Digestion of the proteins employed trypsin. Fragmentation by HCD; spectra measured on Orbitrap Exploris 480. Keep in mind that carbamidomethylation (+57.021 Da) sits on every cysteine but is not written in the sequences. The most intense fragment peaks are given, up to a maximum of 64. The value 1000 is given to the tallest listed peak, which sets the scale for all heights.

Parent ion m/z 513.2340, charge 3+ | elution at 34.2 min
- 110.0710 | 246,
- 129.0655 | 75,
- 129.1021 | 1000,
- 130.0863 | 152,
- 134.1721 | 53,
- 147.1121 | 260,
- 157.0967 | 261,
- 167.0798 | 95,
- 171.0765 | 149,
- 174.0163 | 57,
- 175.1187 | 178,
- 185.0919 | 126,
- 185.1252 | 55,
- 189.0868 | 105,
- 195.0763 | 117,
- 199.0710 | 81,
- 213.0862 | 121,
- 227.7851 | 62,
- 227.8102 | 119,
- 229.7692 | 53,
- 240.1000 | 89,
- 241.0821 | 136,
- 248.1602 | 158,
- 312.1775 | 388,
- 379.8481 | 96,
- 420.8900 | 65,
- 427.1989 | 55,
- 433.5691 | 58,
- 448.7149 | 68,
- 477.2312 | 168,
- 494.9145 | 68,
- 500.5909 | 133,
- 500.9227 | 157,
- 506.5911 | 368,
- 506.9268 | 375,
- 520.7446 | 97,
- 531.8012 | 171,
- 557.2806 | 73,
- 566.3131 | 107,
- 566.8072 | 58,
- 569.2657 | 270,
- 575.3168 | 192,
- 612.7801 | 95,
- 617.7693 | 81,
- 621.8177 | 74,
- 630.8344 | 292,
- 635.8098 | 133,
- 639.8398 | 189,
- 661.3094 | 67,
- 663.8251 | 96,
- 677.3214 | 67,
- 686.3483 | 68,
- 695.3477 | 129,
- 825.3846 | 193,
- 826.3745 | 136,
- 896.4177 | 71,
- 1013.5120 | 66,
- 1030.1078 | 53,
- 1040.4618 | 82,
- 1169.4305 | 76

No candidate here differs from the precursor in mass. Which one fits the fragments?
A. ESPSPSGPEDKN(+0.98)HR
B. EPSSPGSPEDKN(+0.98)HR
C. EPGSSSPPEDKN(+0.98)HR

(A)

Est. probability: 99%
Peaks accounted for: immonium H at 110.07; y1 at 175.12; a2 at 189.09; b2-H2O at 199.07; y2 at 312.18; y3 at 427.20; y7^2+ at 448.71; y8^2+ at 477.23; y9^2+ at 520.74; y10^2+ at 569.27; y11^2+ at 612.78; y12^2+ at 661.31; y7 at 896.42; y9 at 1040.46